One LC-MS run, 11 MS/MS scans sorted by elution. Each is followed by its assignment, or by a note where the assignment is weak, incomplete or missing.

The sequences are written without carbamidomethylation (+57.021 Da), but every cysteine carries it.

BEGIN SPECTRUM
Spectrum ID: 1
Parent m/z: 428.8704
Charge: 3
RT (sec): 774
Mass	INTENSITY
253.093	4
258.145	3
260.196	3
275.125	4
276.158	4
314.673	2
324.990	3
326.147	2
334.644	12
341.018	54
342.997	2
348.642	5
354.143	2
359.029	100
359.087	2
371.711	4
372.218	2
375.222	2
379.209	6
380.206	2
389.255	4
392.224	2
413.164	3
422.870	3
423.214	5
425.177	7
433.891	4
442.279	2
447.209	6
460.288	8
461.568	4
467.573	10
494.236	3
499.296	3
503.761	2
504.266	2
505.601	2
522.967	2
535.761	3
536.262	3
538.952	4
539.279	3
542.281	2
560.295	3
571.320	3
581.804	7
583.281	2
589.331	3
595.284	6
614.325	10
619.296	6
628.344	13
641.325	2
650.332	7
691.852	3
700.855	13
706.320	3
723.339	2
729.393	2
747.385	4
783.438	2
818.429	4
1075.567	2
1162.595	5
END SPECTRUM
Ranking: none found

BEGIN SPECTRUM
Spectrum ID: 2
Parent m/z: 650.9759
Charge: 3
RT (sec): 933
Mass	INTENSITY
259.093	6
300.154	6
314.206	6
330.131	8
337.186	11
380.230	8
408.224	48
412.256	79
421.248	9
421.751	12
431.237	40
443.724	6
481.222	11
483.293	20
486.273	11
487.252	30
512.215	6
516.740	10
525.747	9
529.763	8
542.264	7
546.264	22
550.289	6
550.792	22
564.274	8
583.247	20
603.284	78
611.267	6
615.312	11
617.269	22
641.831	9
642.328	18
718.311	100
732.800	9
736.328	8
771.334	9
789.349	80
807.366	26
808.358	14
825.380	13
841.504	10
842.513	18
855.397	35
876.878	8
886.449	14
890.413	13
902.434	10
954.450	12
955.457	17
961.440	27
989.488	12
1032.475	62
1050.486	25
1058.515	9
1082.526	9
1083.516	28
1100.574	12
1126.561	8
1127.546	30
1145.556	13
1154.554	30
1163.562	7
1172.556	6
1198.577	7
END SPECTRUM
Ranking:
1. ELGTDTHAPGALANGN(deam)GAQR: strong
Peaks accounted for: y4 (431.237), y5 (546.264), y6 (603.284), y12 (1126.561), b3 (300.154), b8 (825.380), b11 (1050.486), b11^2 (525.747), b12 (1163.562), y8-NH3 (771.334), y10-NH3 (955.457), y19-H2O^2 (902.434), b7-H2O (736.328), b8-H2O (807.366), b10-H2O (961.440), b10-H2O^2 (481.222), b11-H2O (1032.475), b11-H2O^2 (516.740), b12-H2O (1145.556)

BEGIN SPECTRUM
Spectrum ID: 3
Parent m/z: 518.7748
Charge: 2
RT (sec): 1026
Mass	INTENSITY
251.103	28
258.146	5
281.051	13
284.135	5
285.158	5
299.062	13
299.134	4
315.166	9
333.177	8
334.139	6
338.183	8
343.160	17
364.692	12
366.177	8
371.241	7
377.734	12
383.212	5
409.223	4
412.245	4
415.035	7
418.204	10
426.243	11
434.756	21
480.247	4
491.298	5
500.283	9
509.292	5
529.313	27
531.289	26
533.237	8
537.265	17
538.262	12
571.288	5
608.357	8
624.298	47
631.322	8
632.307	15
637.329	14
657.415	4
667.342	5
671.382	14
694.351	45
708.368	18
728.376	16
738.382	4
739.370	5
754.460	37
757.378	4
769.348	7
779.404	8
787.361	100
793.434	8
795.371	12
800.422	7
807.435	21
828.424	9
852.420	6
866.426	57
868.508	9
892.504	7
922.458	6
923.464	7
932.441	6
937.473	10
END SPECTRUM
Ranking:
1. VASAAVESFR: strong
Peaks accounted for: y3 (409.223), y4 (538.262), y5 (637.329), y6 (708.368), y7 (779.404), y9 (937.473), b3 (258.146)

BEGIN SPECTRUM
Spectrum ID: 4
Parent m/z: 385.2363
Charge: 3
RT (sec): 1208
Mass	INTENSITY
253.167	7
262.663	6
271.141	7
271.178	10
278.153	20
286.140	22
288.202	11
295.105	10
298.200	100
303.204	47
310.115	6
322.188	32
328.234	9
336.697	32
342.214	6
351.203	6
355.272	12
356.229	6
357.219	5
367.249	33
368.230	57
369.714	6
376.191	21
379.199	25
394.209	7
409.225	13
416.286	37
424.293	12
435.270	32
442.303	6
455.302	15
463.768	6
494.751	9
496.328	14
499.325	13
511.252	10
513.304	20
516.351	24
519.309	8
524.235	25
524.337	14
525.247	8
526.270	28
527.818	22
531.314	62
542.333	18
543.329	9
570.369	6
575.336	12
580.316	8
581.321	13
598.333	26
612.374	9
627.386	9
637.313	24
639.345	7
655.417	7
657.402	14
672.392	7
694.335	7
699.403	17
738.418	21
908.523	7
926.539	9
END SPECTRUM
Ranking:
1. VKGGLSVD(-h2o)IGVK: weak
2. VKGGLS(-h2o)VDIGVK: very weak
These differ only in where the modification sits.
Peaks accounted for, assuming the first: y3 (303.204), y4 (416.286), y5 (513.304), y6 (612.374), y7 (699.403), y10 (926.539), y10^2 (463.768), y11^2 (527.818), b4 (342.214), b5 (455.302), b6 (542.333), b8 (738.418), b8^2 (369.714), b10 (908.523), y11-NH3^2 (519.309), b6-H2O^2 (262.663), internal KGGL (356.229)

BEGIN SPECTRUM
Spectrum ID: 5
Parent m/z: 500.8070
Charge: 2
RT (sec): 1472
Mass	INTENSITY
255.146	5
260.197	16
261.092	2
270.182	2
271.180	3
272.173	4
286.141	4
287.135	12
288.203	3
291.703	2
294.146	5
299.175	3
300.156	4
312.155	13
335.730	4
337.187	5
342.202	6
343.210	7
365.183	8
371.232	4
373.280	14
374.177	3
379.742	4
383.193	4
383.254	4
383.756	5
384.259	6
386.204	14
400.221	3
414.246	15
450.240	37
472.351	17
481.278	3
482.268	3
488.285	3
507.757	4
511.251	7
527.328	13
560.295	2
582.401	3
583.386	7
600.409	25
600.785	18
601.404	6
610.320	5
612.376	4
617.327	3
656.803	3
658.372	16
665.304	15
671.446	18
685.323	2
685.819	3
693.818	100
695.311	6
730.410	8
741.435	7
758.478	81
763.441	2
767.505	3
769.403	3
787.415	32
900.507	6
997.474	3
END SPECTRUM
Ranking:
1. EISAQVLLK: very strong
Peaks accounted for: y2 (260.197), y3 (373.280), y4 (472.351), y5 (600.409), y6 (671.446), y7 (758.478), y7^2 (379.742), y5-NH3 (583.386), y7-NH3^2 (371.232), b3-H2O (312.155), b4-H2O (383.193), b5-H2O (511.251), b6-H2O (610.320), internal SAQ (287.135), internal SAQV (386.204), internal ISAQ (400.221)

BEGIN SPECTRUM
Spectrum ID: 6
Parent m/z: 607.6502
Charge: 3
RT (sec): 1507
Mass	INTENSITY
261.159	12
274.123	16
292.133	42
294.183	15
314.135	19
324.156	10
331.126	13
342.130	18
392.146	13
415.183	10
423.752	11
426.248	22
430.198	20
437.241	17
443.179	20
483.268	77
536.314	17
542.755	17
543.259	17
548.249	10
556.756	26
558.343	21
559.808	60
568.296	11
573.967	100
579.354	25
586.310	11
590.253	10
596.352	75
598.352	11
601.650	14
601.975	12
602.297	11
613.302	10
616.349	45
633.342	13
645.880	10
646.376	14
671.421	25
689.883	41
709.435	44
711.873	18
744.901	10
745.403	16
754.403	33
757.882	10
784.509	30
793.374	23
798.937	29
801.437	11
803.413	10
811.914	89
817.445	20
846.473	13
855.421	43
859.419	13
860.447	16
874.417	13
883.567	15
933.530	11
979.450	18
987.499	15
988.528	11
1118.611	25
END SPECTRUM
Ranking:
1. TPDEFIGQSHLLGPGRP: very strong
Peaks accounted for: y4 (426.248), y5 (483.268), y6 (596.352), y7 (709.435), y8^2 (423.752), y9 (933.530), y11 (1118.611), y11^2 (559.808), y12^2 (616.349), y13^2 (689.883), y14^2 (754.403), y15^2 (811.914), y16^2 (860.447), y16^3 (573.967), b3 (314.135), b4 (443.179), b5 (590.253), b10^2 (556.756), b11^2 (613.302), y14-H2O^2 (745.403), y15-NH3^2 (803.413), b10-NH3^2 (548.249), a4 (415.183), p-H2O^3 (601.650), p-NH3^3 (601.975), internal FI (261.159), internal PDE (342.130), internal DEF (392.146)

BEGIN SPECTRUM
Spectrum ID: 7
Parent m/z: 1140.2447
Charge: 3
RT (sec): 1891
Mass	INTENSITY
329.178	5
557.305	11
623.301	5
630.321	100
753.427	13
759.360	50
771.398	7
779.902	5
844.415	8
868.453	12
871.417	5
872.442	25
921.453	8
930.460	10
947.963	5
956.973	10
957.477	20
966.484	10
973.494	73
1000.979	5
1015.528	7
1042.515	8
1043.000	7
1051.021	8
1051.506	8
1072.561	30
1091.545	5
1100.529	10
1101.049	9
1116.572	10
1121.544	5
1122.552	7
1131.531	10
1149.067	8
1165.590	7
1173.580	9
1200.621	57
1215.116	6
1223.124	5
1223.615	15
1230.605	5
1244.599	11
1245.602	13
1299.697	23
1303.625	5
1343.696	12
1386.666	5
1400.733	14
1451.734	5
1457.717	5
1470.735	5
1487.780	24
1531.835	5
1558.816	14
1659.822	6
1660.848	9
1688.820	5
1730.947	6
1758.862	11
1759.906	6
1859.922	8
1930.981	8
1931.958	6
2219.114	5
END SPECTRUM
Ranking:
1. EASRLPVDFTGGLNTEATASTVQVTLEPEQTR isolated at M+1: very strong
Peaks accounted for: y5 (630.321), y6 (759.360), y7 (872.442), y8 (973.494), y9 (1072.561), y10 (1200.621), y11 (1299.697), y12 (1400.733), y13 (1487.780), y15 (1659.822), b5 (557.305), b7 (753.427), b8 (868.453), b9 (1015.528), b10 (1116.572), b11 (1173.580), b12 (1230.605), b13 (1343.696), b14 (1457.717), b15 (1558.816), b15^2 (779.902), b16^2 (844.415), b17 (1758.862), b18 (1859.922), b18^2 (930.460), b19 (1930.981), b24^2 (1223.124), y13-NH3 (1470.735), b15-NH3^2 (771.398), b17-NH3^2 (871.417), b18-H2O^2 (921.453), b19-H2O^2 (956.973), b19-NH3^2 (957.477), b20-NH3^2 (1000.979), b21-H2O^2 (1051.021), b21-NH3^2 (1051.506), b22-H2O^2 (1100.529), b22-NH3^2 (1101.049)

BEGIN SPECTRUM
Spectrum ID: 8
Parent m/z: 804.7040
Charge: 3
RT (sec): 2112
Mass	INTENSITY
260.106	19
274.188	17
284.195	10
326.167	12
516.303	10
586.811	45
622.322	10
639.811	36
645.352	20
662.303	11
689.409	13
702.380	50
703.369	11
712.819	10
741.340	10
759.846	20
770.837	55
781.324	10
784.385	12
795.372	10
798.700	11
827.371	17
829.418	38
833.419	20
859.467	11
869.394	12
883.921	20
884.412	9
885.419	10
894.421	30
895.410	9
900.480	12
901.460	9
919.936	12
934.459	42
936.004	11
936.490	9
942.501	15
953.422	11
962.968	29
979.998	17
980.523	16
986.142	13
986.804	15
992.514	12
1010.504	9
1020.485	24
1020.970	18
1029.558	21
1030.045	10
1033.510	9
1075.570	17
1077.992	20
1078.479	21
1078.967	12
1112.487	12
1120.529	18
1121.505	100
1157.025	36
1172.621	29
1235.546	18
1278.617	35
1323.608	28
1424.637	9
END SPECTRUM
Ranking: unknown

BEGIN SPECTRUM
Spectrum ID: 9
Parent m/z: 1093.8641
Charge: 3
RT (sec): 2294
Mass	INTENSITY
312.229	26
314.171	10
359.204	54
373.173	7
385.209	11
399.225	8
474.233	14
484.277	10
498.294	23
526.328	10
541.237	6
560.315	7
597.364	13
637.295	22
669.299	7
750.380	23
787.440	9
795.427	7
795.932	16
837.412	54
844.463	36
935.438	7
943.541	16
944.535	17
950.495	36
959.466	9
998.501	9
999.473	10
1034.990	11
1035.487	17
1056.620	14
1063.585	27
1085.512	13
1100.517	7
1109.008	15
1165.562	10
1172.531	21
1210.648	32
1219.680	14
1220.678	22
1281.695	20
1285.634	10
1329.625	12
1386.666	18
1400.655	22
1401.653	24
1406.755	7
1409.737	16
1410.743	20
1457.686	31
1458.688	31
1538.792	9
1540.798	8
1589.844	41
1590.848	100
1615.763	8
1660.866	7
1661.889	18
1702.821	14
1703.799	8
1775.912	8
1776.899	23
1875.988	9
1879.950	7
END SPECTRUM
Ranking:
1. IEGNPDHPVNQGAAGPWEQAFLLSLYDPSR isolated at M+1: moderate
2. IEGNPDHPVNQGAAGPWEQ(deam)AFLLSLYDPSR: very weak
The 1 Da shift has two readings: isotope or deamidation.
Peaks accounted for, assuming the first: y3 (359.204), y4 (474.233), y5 (637.295), y6 (750.380), y7 (837.412), y8 (950.495), y9 (1063.585), y10 (1210.648), y11 (1281.695), y12 (1409.737), y13 (1538.792), b9 (959.466), b13 (1329.625), b14 (1400.655), b15 (1457.686), b18^2 (935.438), b19^2 (999.473), b20^2 (1034.990), b7-H2O^2 (373.173), b20^2+i (1035.487), b14+i (1401.653), y12+i (1410.743), b15+i (1458.688)

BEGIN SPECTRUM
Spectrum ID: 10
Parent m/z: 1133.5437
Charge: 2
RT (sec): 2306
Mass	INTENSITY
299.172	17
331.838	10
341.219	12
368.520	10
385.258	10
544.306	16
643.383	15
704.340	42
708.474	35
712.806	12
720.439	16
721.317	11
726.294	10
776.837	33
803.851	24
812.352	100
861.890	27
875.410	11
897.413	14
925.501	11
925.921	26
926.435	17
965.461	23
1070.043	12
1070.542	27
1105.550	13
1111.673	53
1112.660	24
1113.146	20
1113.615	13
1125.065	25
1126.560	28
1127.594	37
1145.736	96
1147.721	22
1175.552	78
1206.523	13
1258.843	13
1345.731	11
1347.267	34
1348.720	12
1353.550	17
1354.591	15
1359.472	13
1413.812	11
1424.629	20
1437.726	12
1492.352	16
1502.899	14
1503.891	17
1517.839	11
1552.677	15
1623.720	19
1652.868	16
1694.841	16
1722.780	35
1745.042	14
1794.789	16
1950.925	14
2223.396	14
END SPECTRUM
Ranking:
1. ADASFGRDEQEFAQAVAGVLAN: strong
Peaks accounted for: y6 (544.306), y7 (643.383), b11 (1206.523), b12 (1353.550), b13 (1424.629), b13^2 (712.806), b14 (1552.677), b14^2 (776.837), b15 (1623.720), b15^2 (812.352), b16 (1722.780), b16^2 (861.890), b17^2 (897.413), b18^2 (925.921), y3-H2O (299.172), b15-NH3^2 (803.851), internal AGVL (341.219)

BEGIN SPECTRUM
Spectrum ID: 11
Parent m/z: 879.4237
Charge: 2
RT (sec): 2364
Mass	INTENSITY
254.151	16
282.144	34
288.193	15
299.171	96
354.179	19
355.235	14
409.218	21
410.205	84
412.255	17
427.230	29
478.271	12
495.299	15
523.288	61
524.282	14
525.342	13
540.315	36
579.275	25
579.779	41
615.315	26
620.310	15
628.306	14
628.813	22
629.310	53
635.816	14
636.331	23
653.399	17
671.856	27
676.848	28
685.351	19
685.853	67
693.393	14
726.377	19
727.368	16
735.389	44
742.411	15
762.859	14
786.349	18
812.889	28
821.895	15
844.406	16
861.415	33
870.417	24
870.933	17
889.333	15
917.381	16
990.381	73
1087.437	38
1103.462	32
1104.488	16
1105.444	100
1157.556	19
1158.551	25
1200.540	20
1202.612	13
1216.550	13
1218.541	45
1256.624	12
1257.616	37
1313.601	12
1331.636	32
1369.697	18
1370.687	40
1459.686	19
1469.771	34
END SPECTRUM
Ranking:
1. QGIQLLGMMTEAMHTP: very strong
Peaks accounted for: y3 (354.179), y7 (786.349), y8 (917.381), y10 (1105.444), y11 (1218.541), y12 (1331.636), y13 (1459.686), b3 (299.171), b4 (427.230), b5 (540.315), b6 (653.399), b11 (1202.612), b15^2 (821.895), y10-H2O (1087.437), y11-H2O (1200.540), y12-H2O (1313.601), b3-NH3 (282.144), b4-H2O (409.218), b4-NH3 (410.205), b5-NH3 (523.288), b7-NH3 (693.393), b12-NH3 (1256.624), b14-NH3^2 (762.859), b15-H2O^2 (812.889), p-H2O^2 (870.417), internal IQL (355.235), internal GIQL (412.255)

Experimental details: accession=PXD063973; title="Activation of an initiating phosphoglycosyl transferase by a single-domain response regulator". Sample source (organism): Myxococcus xanthus DK 1622. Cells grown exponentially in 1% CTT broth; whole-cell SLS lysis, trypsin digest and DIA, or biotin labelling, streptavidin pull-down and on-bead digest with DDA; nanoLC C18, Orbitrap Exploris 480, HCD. Experimental condition: strain: DK1622 background; material: cells. The digest was prepared with trypsin. The spectra come from Orbitrap Exploris 480, and fragmentation was by HCD.